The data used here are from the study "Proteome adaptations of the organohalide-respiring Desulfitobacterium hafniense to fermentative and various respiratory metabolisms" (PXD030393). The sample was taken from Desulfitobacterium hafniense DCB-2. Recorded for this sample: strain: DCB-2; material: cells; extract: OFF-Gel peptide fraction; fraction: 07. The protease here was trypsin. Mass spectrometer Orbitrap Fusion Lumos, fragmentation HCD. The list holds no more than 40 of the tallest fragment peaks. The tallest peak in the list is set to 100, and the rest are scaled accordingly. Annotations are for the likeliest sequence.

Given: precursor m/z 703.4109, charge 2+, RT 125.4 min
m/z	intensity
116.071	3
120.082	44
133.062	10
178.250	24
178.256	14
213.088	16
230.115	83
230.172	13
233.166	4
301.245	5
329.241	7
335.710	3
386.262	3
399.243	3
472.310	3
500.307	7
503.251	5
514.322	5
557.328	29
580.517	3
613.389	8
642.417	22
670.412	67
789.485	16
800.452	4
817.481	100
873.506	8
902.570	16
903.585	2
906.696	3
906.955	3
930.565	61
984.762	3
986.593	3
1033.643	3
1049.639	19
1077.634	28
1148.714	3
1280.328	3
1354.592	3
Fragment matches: immonium F 120.082, y_1 133.062, y_2-NH3 213.088, y_2 230.115, cleaved tag 230.172, a_1 301.245, b_1 329.241, b_2 386.262, a_3 472.310, b_3 500.307, b_4 557.328, a_5 642.417, b_5 670.412, a_6 789.485, b_6-NH3 800.452, b_6 817.481, a_7 902.570, b_7 930.565, a_8 1049.639, b_8 1077.634
Best candidate: (tmt)-VGNGIFLFVPN
Estimated confidence: 99%
Other candidates: none
Explained intensity: 84% | Cleavages seen: 10 of 10 | Protein match: Cell division protein SepF (sepF, Q24TG6) | Position in protein: 118-128 | Species: Desulfitobacterium hafniense | Neutral mass: 1404.807 Da